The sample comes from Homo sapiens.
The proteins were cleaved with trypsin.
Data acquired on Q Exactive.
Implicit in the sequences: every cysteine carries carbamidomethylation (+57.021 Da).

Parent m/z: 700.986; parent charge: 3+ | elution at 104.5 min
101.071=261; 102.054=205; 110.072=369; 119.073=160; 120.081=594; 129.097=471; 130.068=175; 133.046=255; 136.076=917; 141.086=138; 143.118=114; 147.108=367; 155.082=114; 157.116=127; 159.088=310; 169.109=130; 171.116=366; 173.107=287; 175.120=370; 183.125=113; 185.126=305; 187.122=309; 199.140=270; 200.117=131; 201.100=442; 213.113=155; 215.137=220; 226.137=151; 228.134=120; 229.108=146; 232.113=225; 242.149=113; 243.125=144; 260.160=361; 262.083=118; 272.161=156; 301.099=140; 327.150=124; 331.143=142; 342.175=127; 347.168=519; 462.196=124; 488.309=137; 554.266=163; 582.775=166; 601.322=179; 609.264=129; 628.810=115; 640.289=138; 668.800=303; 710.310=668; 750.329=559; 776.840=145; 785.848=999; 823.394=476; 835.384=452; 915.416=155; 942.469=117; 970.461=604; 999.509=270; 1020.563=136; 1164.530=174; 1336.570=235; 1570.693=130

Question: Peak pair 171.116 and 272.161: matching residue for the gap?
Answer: The gap comes to 101.045. The residue that fits is threonine (T), residue mass 101.048.

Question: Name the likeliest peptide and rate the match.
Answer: LGTCVAYGDGHFITFDGDR
Confidence in the match: very high

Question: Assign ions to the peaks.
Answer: 110.07 is imm. H, 120.08 is imm. F, 136.08 is imm. Y, 143.12 is a2, 171.12 is b2, 175.12 is y1, 215.14 is int IT, 272.16 is b3, 331.14 is int CVA, 347.17 is y3, 462.20 is y4, 554.27 is y9^2, 582.78 is y10^2, 609.26 is y5, 640.29 is y11^2, 668.80 is y12^2, 710.31 is y6, 750.33 is y13^2, 776.84 is y14-H2O^2, 785.85 is y14^2, 823.39 is y7, 835.38 is y15^2, 970.46 is y8, 1164.53 is y10, 1570.69 is y14

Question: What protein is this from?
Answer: Mucin-5B (MUC5B, Q9HC84), residues 892 to 910.

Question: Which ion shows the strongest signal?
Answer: The m/z 785.848 peak is y14^2, meaning the last 14 residues (AYGDGHFITFDGDR), charge 2+.

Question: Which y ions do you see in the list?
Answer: y1, y3, y4, y5, y6, y7, y8, y9, y10, y11, y12, y13, y14 and y15.

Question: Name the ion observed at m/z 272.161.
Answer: Peak at m/z 272.161, assigned b3: the first 3 residues (LGT), charge 1+.